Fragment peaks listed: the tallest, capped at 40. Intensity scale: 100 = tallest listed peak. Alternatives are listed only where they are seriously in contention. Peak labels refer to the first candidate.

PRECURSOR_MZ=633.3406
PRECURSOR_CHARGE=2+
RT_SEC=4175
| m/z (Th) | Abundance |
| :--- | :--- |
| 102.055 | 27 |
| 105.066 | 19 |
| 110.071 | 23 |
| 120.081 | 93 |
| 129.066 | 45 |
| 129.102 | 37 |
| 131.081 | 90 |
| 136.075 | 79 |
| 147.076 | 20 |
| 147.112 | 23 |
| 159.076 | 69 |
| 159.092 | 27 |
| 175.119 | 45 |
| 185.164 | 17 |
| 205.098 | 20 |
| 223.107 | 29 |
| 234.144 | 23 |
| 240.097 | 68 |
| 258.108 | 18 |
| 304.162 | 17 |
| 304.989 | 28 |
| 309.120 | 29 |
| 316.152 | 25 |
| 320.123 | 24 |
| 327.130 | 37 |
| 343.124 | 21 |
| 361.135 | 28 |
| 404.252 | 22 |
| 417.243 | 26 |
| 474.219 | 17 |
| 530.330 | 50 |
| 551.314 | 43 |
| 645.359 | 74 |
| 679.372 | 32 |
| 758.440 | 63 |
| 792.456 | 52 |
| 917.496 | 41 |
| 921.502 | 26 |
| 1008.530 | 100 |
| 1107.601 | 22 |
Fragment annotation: 147.112 (y1); 234.144 (y2); 404.252 (y4); 551.314 (y5); 679.372 (y6); 792.456 (y7); 1107.601 (y10); 159.076 (b2); 361.135 (b4); 474.219 (b5); 129.102 (y1-H2O); 343.124 (b4-H2O); 131.081 (a2); 120.081 (Imm-F)
Proposed peptide: SASDIIQFGLSK 99%
Mods: none
Formula: C56H92N14O19
Error: +0.3 ppm
Backbone bonds with an ion: 8 of 11
Order not fixed by the main ion series: S1-A2, S3-D4, G9-L10

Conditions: Proteins were digested with trypsin. Note that the data were acquired on Q Exactive HF-X with HCD fragmentation.